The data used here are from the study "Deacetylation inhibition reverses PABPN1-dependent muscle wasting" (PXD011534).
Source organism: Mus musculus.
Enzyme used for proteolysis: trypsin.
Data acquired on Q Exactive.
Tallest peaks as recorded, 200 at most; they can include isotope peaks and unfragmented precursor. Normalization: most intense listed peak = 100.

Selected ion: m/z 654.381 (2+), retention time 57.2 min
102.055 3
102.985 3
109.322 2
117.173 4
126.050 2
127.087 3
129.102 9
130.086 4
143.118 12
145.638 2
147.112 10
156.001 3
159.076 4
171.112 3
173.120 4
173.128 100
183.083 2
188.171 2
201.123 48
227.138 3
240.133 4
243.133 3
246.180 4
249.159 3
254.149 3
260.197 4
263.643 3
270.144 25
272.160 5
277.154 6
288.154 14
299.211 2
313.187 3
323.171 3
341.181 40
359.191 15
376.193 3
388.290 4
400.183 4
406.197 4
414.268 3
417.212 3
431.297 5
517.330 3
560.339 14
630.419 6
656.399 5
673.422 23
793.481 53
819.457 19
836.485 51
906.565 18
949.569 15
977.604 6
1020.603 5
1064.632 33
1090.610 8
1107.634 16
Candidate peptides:
- SLSAIYLEK(+43.01)LK [90%]
Modifications: carbamylation on K9; Molecular formula: C60H102N14O18; Matched intensity: 70%; Source protein: Plectin (Plec, Q9QXS1); Residues: 1224-1234; Taxon: Mus musculus; Order not shown by the fragments: S1-L2
Explained peaks: 102.055: immonium E | 129.102: y1-H2O | 130.086: y1-NH3 | 147.112: y1 | 159.076: int(SA) | 173.128: a2 | 201.123: b2 | 243.133: int(LE) | 249.159: int(IY-CO) | 254.149: int(LSA-H2O) | 260.197: y2 | 270.144: b3-H2O | 272.160: int(LSA) | 277.154: int(IY) | 288.154: b3 | 341.181: b4-H2O | 359.191: b4 | 406.197: int(YLE) | 414.268: y3-NH3 | 431.297: y3 | 560.339: y4 | 656.399: y5-NH3 | 673.422: y5 | 819.457: y6-NH3 | 836.485: y6 | 949.569: y7 | 1020.603: y8 | 1090.610: y9-NH3 | 1107.634: y9